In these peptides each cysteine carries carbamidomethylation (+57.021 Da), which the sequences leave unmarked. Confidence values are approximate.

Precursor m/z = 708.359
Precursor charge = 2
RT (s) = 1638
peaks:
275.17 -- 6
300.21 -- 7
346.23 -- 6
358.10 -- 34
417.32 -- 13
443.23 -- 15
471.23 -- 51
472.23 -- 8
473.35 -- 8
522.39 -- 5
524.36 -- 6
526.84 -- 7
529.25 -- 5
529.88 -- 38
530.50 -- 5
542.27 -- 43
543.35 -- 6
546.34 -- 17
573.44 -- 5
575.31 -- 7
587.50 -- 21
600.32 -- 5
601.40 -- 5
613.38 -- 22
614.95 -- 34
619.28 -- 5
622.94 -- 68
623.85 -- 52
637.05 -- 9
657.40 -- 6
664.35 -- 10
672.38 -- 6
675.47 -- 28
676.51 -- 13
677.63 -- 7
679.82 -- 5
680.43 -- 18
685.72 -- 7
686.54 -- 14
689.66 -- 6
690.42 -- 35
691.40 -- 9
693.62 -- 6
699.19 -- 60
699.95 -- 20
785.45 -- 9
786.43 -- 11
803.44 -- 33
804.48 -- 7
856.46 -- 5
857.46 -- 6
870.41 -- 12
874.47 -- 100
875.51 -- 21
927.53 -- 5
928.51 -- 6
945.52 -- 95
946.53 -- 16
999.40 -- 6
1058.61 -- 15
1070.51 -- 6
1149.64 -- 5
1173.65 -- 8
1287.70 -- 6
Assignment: (ac)-EADLAAQEEAAKK (0.90)
Mods: acetylation on the N-terminus | Elemental formula: C59H98N16O24 | Theoretical neutral mass: 1414.6940 Da | Cleavages seen: 11 of 12 | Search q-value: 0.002 | Observed mass: 1414.703 Da
Fragment ions:
- y2, 275.17
- y3, 346.23
- y4, 417.32
- y5, 546.34
- y6, 675.47
- y7, 803.44
- y8, 874.47
- y9, 945.52
- y10, 1058.61
- y10 2+, 529.88
- y11, 1173.65
- y11 2+, 587.50
- y12 2+, 622.94
- b3, 358.10
- b4, 471.23
- b5, 542.27
- b6, 613.38
- b8, 870.41
- b9, 999.40
- b10, 1070.51
- y5-NH3, 529.25
- y6-H2O, 657.40
- y7-H2O, 785.45
- y7-NH3, 786.43
- y8-H2O, 856.46
- y8-NH3, 857.46
- y9-H2O, 927.53
- y9-NH3, 928.51
- b5-H2O, 524.36
- a4, 443.23
- precursor-H2O 2+, 699.19
- b4 isotope, 472.23
- b5 isotope, 543.35
- y6 isotope, 676.51
- y7 isotope, 804.48
- y8 isotope, 875.51
- y9 isotope, 946.53

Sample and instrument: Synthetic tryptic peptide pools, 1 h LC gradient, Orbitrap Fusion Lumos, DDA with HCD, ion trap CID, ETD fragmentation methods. Sample details: run type: standard; material: synthetic tryptic peptide pool. Precursors were fragmented using CID. Fragment masses are of low resolution, good to about 0.5 m/z. The sample consists of synthetic peptides.